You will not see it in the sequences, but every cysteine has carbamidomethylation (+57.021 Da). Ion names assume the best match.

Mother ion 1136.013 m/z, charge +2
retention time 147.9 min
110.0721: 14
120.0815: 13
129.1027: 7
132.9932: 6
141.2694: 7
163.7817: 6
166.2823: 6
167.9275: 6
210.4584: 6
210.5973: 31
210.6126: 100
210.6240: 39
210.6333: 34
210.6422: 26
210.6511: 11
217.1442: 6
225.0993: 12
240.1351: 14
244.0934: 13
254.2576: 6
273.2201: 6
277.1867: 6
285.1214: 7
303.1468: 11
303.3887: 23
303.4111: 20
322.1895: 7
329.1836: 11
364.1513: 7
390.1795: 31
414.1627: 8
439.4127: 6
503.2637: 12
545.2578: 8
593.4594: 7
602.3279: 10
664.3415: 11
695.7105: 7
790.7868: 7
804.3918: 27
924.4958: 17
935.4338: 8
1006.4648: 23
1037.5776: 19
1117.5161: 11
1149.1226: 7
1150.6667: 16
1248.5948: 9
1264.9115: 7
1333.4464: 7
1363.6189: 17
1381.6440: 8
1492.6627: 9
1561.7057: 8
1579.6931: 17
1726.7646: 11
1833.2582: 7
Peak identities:
- y2 +HF, 303.1468
- y3 +S, 390.1795
- y4 +I, 503.2637
- y5 +V, 602.3279
- y7 +SD, 804.3918
- y8 +M, 935.4338
- y9 +A, 1006.4648
- y11 +IE, 1248.5948
- y12 +D, 1363.6189
- y13 +E, 1492.6627
- y14 +S, 1579.6931
- y15 +F, 1726.7646
- b4, 329.1836
- b6 +SE, 545.2578
- y10-H2O, 1117.5161
- y14-H2O, 1561.7057
- b3-H2O, 240.1351
- internal SEF, 364.1513
- immonium H, 110.0721
- immonium F, 120.0815
Leading candidate: LSGASEFSEDIEAMSDVISHF, probability 99%
Mods: none; Elemental formula: C98H147N23O37S; Share of listed intensity explained: 34%; Protein match: Probable 2-oxoadipate dehydrogenase complex component E1 homolog (Oadh, Q9VA02); Position in protein: 247-267; Neutral mass: 2270.011 Da; Cleavage: one end was not made by the enzyme; Residues whose order the peaks leave open: L1-A4, S5-E6, I11-E12, S15-D16, H20-F21

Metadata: The sample under study is from Drosophila melanogaster. The proteins underwent trypsin digestion. These are HCD spectra.